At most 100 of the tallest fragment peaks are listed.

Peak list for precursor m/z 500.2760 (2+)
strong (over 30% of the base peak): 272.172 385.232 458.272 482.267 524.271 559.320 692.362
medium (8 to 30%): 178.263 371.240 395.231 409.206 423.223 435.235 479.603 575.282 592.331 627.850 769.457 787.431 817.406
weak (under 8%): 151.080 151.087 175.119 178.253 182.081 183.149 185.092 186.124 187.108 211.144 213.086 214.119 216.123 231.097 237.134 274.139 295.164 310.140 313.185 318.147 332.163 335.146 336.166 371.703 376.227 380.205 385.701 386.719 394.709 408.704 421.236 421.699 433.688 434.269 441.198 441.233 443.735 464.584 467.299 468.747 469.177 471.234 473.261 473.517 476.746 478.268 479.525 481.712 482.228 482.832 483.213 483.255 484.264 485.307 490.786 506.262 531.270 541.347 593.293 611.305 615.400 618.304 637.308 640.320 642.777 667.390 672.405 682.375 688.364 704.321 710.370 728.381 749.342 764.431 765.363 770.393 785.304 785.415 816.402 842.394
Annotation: y1 +R = 175.119; y2 +P = 272.172; y3 +V = 371.240; y4 +S = 458.272; y5 +T = 559.320; y6 +I = 672.405; y7 +P = 769.457; y7++ = 385.232; b2 +ET = 231.097; b4 +PI = 441.233; b7 +TSV = 728.381; y7-H2O++ = 376.227; b2-H2O = 213.086; b3-H2O = 310.140; b4-H2O = 423.223; b5-H2O = 524.271; b6-H2O = 611.305; b7-H2O = 710.370; internal PI-CO = 183.149; internal SV = 187.108; internal PI = 211.144
Best hit: ETPITSVPR
Estimated confidence: 99%
Also possible: n/a
Elemental formula: C43H74N12O15; Calculated mass: 998.5397 Da; Error: -2.2 ppm; Intensity explained: 48%; Bond coverage: 7 of 8; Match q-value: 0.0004; Source protein: GEM-interacting protein (GMIP, Q9P107); Residues: 897-905; Species: Homo sapiens; Precursor neutral mass: 998.537 Da

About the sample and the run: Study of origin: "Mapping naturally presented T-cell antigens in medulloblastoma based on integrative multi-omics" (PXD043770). Derived from Homo sapiens. Sample conditions: material: brain tumor tissue; clinical group: medulloblastoma; extract: HLA class I immunoprecipitation (W6/32). Peptides analyzed as is, no protease digest. Precursors were fragmented using CID; instrument: Orbitrap Fusion Lumos.